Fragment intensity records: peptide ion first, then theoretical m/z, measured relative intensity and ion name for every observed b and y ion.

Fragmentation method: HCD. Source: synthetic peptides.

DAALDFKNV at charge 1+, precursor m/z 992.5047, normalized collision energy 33
#1 187.07/44 b2
#2 232.13/12 y2
#3 258.11/100 b3
#4 360.22/33 y3
#5 371.19/30 b4
#6 486.22/31 b5
#7 507.29/18 y4
#8 622.32/6 y5
#9 633.29/10 b6
#10 735.40/4 y6
#11 761.38/4 b7
#12 875.43/14 b8

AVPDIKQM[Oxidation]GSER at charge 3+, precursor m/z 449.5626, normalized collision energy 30
#1 171.11/28 b2
#2 175.12/12 y1
#3 391.19/2 y3
#4 426.21/44 y7²⁺
#5 448.22/24 y4
#6 482.75/72 y8²⁺
#7 540.26/84 y9²⁺
#8 588.79/100 y10²⁺
#9 595.25/20 y5
#10 723.31/30 y6
#11 851.40/20 y7

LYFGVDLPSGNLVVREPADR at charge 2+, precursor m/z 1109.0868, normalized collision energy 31
#1 175.12/32 y1
#2 277.15/5 b2
#3 458.24/19 y4
#4 481.24/2 b4
#5 587.28/3 y5
#6 695.34/2 b6
#7 705.38/11 y13²⁺
#8 761.92/100 y14²⁺
#9 897.48/2 y17²⁺
#10 971.01/4 y18²⁺
#11 1409.75/3 y13
#12 1759.94/3 b16

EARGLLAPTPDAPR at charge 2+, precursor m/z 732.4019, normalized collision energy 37
#1 175.12/23 y1
#2 201.09/2 b2
#3 272.17/14 y2
#4 343.21/100 y3
#5 357.19/10 b3
#6 555.29/9 y5
#7 640.38/4 b6
#8 667.88/24 y13²⁺
#9 711.41/18 b7
#10 753.39/28 y7
#11 824.43/22 y8
#12 909.52/12 b9
#13 937.51/16 y9
#14 1050.59/4 y10
#15 1107.62/16 y11
#16 1121.59/68 b11
#17 1192.63/7 b12